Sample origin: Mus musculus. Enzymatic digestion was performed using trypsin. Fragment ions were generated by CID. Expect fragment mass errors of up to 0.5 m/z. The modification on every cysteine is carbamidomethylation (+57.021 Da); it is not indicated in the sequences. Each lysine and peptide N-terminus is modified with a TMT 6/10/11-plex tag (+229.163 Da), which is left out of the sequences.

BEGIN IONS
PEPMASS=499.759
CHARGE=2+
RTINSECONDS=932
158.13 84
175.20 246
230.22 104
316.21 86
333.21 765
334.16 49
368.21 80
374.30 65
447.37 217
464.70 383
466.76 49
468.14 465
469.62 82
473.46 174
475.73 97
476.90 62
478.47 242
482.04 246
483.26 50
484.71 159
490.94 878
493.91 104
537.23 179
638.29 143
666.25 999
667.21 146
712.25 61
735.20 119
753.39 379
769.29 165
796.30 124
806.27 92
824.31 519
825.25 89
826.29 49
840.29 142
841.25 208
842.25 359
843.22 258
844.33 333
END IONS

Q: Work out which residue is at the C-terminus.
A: It is arginine (R).

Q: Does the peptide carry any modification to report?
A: No modification to report.

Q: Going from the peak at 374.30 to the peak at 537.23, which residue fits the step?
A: Gap 162.93: tyrosine (Y), residue mass 163.06.

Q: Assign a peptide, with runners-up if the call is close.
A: GSYESAR [99%]

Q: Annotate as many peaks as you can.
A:
158.13  y1-NH3+
175.20  y1+
316.21  y3-NH3+
333.21  y3+
374.30  b2+
490.94  precursor-H2O++
537.23  b3+
638.29  a4+
666.25  b4+
667.21  b4+ isotope
712.25  y6+
735.20  b5-H2O+
753.39  b5+
806.27  b6-H2O+
824.31  b6+
825.25  b6+ isotope

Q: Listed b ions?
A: b2, b3, b4, b5 and b6.

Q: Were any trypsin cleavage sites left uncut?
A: Zero missed sites.

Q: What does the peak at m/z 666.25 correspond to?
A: The peak at m/z 666.25 is assigned to b4+, which represents the first 4 residues (GSYE), charge 1+.

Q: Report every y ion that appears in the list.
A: y1, y3 and y6.